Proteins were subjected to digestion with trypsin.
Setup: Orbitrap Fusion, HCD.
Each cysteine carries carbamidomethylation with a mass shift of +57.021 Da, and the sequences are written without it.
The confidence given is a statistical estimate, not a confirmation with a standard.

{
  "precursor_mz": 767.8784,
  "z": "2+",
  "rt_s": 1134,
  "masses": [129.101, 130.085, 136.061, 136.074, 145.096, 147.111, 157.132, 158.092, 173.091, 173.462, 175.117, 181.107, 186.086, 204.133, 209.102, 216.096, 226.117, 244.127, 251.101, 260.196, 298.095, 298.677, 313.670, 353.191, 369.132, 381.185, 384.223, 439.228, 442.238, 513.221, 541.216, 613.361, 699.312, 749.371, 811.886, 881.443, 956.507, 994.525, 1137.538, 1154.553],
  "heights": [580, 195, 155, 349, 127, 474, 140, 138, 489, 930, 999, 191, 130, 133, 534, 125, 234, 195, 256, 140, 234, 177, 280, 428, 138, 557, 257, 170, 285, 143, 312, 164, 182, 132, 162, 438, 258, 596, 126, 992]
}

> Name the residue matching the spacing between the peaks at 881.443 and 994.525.
The separation is 113.082, consistent with leucine or isoleucine (L/I) at residue mass 113.084.

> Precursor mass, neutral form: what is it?
A neutral mass of 1533.742 Da follows from (m/z − 1.00728) × 2.

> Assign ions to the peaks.
* 136.07 = imm(Y)
* 145.10 = a2
* 158.09 = y1-NH3
* 173.09 = b2
* 175.12 = y1
* 181.11 = internal AH-CO
* 209.10 = internal AH
* 216.10 = internal NT
* 226.12 = b3-H2O
* 244.13 = b3
* 298.10 = internal HC
* 353.19 = a4
* 369.13 = internal AHC
* 381.19 = b4
* 439.23 = y3
* 513.22 = a5
* 541.22 = b5
* 881.44 = y7
* 994.53 = y8
* 1154.55 = y9

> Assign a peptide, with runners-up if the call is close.
TAAHCINTNLTYR
Confidence: near certain, 99%
Other candidates: -